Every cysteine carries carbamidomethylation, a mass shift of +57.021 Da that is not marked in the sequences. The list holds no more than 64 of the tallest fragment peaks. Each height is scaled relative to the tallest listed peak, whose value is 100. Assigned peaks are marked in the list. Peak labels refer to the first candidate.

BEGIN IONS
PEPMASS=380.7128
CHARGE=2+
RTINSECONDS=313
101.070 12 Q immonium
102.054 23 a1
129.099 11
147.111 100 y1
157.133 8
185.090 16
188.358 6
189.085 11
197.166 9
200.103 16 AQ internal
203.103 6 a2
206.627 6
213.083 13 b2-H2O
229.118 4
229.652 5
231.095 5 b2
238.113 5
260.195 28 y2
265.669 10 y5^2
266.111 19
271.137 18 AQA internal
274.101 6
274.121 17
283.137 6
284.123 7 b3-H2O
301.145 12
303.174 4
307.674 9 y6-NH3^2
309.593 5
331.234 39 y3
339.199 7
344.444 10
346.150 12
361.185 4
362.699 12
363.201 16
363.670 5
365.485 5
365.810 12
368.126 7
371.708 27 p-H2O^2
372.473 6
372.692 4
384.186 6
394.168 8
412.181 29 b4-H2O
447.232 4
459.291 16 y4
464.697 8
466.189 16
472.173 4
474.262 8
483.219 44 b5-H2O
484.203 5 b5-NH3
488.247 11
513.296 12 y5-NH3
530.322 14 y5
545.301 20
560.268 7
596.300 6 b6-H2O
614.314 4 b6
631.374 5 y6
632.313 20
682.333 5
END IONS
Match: ETAQALK (more likely than not); ETAQAIK (less likely)
Mass alone cannot separate the I and L versions.
Measured neutral mass: 759.411 Da

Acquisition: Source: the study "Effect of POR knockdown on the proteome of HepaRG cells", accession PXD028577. Sample from Homo sapiens. Proteomic effects of CRISPR/Cas9-mediated POR knockdown in the human hepatic cell line HepaRG were studied. Two independent POR knockdown lines were compared with a vector control line using label-free LC-MS/MS, with three biological replicates each. The sample: strain: HepaRG; material: differentiated HepaRG cells; genotype: vector control. enzyme=trypsin. Instrument of acquisition: 6550 iFunnel Q-TOF LC/MS.